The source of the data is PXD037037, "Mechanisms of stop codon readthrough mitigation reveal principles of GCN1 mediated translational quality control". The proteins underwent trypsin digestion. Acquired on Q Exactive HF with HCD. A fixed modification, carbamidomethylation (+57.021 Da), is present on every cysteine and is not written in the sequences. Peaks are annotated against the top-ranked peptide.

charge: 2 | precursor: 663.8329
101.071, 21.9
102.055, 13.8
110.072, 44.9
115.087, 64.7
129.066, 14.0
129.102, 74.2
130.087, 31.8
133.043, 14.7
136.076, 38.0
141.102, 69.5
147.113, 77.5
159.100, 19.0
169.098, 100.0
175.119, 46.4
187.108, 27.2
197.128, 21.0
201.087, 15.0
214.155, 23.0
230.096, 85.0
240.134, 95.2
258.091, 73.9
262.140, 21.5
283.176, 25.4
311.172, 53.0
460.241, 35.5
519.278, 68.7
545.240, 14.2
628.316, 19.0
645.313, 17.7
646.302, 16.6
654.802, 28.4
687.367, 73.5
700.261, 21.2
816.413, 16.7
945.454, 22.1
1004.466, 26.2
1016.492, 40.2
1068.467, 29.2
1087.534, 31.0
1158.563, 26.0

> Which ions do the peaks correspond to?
[(147.113, "y1"), (519.278, "y5"), (687.367, "y7"), (816.413, "y8"), (945.454, "y9"), (1016.492, "y10"), (1087.534, "y11"), (1158.563, "y12"), (628.316, "y13++"), (169.098, "b2"), (240.134, "b3"), (311.172, "b4"), (129.102, "y1-H2O"), (130.087, "y1-NH3"), (141.102, "a2"), (283.176, "a4"), (201.087, "int. AE"), (102.055, "immonium E")]

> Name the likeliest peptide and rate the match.
#1 APAAAEEPAPSTSK: 99%

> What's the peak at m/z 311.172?
The signal at m/z 311.172 is annotated b4: the first 4 residues (APAA), charge 1+.

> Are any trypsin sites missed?
None.

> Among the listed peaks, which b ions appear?
b2, b3 and b4.